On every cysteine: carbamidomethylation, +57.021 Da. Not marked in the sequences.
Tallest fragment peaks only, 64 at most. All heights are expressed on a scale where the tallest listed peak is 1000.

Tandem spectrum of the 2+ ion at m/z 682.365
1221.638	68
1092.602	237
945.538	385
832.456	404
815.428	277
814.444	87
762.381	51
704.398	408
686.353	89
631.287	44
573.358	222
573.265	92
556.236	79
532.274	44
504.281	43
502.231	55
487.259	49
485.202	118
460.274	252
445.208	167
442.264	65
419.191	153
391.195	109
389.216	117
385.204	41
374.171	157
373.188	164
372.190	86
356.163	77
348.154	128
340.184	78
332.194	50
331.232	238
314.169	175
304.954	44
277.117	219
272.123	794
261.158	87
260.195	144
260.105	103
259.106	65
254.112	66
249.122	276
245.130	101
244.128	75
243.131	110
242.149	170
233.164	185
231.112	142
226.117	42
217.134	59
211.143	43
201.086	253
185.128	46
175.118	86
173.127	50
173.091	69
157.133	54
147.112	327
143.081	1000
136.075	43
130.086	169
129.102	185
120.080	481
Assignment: AAEFLQMLEAIK, firm, 99%
Backbone bonds with an ion: 10 of 11 | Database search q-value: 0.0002 | Order taken from the database: none
Matched peaks: 143.081 [b2], 272.123 [b3], 120.080 [Imm-F], 704.398 [y6], 832.456 [y7], 945.538 [y8], 147.112 [y1], 815.428 [y7-NH3], 249.122 [internal EF-CO], 201.086 [internal AE], 460.274 [y4], 331.232 [y3], 1092.602 [y9], 573.358 [y5], 277.117 [internal EF], 233.164 [internal FL-CO], 129.102 [y1-H2O], 314.169 [internal LEA], 242.149 [internal LQ], 130.086 [y1-NH3], 445.208 [internal MLEA], 373.188 [internal LQM], 374.171 [internal MLE], 419.191 [b4], 260.195 [y2], 348.154 [internal AEF], 389.216 [internal FLQ], 243.131 [internal LE], 391.195 [a4], 260.105 [internal QM], 245.130 [internal ML], 261.158 [internal FL], 814.444 [y7-H2O], 356.163 [internal MLE-H2O], 244.128 [a3], 173.091 [internal AE-CO], 1221.638 [y10], 254.112 [b3-H2O], 259.106 [internal EF-H2O], 442.264 [y4-H2O], 217.134 [internal ML-CO], 502.231 [internal QMLE], 157.133 [internal AI-CO], 185.128 [internal AI], 532.274 [b5], 504.281 [a5]

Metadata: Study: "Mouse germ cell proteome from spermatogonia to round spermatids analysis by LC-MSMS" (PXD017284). The sample was taken from Mus musculus. Conditions of this sample: material: male germ cells; fraction: fraction 4. Protein cleavage by trypsin. Precursors were fragmented using HCD; instrument: Q Exactive HF.